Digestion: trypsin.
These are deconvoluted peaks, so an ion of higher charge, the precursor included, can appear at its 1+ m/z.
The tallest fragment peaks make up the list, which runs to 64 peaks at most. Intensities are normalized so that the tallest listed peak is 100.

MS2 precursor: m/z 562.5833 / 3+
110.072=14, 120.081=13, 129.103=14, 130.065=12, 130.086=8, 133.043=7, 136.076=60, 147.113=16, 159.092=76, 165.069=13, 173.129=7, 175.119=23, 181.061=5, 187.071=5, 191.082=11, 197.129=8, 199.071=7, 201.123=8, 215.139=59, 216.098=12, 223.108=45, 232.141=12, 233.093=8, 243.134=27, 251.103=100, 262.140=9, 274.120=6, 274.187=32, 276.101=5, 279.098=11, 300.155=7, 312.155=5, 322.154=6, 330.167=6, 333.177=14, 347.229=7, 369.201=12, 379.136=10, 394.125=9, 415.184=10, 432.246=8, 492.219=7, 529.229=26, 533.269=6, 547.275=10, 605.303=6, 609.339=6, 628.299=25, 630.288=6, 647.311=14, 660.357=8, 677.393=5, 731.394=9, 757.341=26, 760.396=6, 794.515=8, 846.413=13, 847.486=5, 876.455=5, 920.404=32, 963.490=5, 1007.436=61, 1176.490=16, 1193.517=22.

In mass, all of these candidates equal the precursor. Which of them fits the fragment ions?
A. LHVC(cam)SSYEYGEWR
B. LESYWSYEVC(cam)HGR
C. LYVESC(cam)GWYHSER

Answer: B

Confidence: secure
Peak annotations: 175.119 -> y_1 +R; 232.141 -> y_2 +G; 369.201 -> y_3 +H; 529.229 -> y_4 +C(cam); 628.299 -> y_5 +V; 757.341 -> y_6 +E; 920.404 -> y_7 +Y; 1007.436 -> y_8 +S; 1193.517 -> y_9 +W; 243.134 -> b_2 +LE; 330.167 -> b_3 +S; 1176.490 -> y_9-NH3; 312.155 -> b_3-H2O; 215.139 -> a_2; 223.108 -> int SY-CO; 233.093 -> int SY-H2O; 251.103 -> int SY; 274.120 -> int WS; 110.072 -> imm(H); 133.043 -> imm(C(cam)); 136.076 -> imm(Y); 159.092 -> imm(W)